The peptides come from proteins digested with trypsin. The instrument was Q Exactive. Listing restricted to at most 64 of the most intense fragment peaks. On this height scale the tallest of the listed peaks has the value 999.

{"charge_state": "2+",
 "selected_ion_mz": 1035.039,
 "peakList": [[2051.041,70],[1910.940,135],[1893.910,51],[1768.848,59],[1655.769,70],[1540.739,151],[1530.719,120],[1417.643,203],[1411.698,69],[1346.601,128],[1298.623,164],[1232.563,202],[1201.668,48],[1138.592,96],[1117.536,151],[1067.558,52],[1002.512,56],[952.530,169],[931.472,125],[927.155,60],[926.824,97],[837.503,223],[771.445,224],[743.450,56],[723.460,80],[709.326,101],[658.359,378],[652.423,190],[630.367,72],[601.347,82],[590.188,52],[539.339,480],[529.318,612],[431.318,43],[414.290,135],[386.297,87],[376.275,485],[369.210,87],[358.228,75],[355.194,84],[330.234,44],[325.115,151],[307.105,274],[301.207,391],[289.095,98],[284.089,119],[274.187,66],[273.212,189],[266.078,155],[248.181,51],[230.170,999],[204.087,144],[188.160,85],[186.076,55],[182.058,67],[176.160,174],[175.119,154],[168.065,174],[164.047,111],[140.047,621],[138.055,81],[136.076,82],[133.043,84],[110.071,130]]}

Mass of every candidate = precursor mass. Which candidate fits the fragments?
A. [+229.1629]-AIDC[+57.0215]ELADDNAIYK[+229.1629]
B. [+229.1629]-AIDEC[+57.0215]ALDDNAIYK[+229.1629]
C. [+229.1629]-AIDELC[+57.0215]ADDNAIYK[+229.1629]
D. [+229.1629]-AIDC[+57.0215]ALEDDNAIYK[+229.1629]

C, namely [+229.1629]-AIDELC[+57.0215]ADDNAIYK[+229.1629]. Matched b and y ions: 21 for A, 21 for B, 25 for C and 19 for D.

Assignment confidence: 99%
Matched peaks:
| m/z | ion |
|---|---|
| 133.043 | immonium C(cam) |
| 136.076 | immonium Y |
| 230.170 | whole tag |
| 273.212 | a1 |
| 301.207 | b1 |
| 376.275 | y1 |
| 386.297 | a2 |
| 414.290 | b2 |
| 529.318 | b3 |
| 539.339 | y2 |
| 630.367 | a4 |
| 652.423 | y3 |
| 658.359 | b4 |
| 723.460 | y4 |
| 743.450 | a5 |
| 771.445 | b5 |
| 837.503 | y5 |
| 931.472 | b6 |
| 952.530 | y6 |
| 1002.512 | b7 |
| 1067.558 | y7 |
| 1117.536 | b8 |
| 1138.592 | y8 |
| 1232.563 | b9 |
| 1298.623 | y9 |
| 1346.601 | b10 |
| 1411.698 | y10 |
| 1417.643 | b11 |
| 1530.719 | b12 |
| 1540.739 | y11 |
| 1655.769 | y12 |
| 1768.848 | y13 |